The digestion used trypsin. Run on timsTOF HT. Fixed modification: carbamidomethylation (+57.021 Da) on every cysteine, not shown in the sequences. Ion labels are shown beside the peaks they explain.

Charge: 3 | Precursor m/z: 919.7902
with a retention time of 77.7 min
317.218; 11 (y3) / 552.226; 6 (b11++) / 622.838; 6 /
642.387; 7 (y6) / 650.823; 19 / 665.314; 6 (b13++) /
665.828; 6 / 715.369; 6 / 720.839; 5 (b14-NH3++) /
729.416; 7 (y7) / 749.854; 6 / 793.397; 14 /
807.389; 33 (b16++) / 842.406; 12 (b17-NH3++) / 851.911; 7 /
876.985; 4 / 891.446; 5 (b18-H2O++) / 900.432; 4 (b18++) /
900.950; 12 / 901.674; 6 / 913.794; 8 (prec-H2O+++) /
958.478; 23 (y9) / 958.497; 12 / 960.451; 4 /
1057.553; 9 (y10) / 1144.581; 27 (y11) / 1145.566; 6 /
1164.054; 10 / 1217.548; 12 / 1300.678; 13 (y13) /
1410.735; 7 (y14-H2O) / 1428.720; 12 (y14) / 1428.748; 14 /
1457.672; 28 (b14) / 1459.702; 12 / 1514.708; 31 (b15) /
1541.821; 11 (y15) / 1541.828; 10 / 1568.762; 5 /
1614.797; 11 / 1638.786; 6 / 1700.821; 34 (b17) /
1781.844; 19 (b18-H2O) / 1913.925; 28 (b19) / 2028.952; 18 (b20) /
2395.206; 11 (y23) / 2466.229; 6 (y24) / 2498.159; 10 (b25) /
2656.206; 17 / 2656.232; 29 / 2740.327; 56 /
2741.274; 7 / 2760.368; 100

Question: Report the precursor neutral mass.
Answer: 2756.349 Da, which is the difference m/z − 1.00728 multiplied by 3.

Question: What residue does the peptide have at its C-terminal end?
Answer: K (lysine).

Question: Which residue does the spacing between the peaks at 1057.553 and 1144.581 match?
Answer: Here the gap is 87.028, a match for serine (S) with its residue mass of 87.032.

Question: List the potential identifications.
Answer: YGAADGNGHYPLLQGVSVNDSPLDGIK
Estimated confidence: 99%
Next best: none

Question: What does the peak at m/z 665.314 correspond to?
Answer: The peak at m/z 665.314 comes from b13++, that is, the first 13 residues (YGAADGNGHYPLL), charge 2+.

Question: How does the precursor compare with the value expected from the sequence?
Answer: The calculated m/z is 919.7875, so the error is +3.0 ppm.